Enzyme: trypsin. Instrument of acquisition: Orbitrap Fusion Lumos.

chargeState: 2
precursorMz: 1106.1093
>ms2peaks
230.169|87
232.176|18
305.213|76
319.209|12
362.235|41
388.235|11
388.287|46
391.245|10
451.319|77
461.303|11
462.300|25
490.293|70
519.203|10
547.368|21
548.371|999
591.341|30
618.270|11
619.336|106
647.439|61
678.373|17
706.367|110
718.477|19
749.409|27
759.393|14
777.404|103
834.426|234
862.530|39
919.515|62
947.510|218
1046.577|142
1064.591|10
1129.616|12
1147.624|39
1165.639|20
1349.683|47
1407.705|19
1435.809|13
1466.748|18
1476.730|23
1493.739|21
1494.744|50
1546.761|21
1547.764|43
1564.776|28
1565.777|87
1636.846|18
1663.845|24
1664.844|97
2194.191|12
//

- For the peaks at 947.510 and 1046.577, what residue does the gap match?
  The spacing of 99.067 matches valine (V), whose residue mass is 99.068.

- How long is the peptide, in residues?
  Length: 17 residues.

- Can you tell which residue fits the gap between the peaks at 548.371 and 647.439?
  A difference of 99.068 is observed; it matches valine (V), residue mass 99.068.

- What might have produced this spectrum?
  #1 [TMTpro]-GQESAGIVTSDGSAVPK[TMTpro] (99%)

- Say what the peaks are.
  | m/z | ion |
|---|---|
| 305.213 | tag ion |
| 362.235 | b1 |
| 451.319 | y1 |
| 462.300 | a2 |
| 490.293 | b2 |
| 548.371 | y2 |
| 591.341 | a3 |
| 619.336 | b3 |
| 647.439 | y3 |
| 678.373 | a4 |
| 706.367 | b4 |
| 718.477 | y4 |
| 749.409 | a5 |
| 759.393 | b5-18 |
| 777.404 | b5 |
| 834.426 | b6 |
| 862.530 | y6 |
| 919.515 | a7 |
| 947.510 | b7 |
| 1046.577 | b8 |
| 1064.591 | y8 |
| 1129.616 | b9-18 |
| 1147.624 | b9 |
| 1165.639 | y9 |
| 1349.683 | b11 |
| 1493.739 | b13 |
| 1546.761 | b14-18 |
| 1564.776 | b14 |
| 1663.845 | b15 |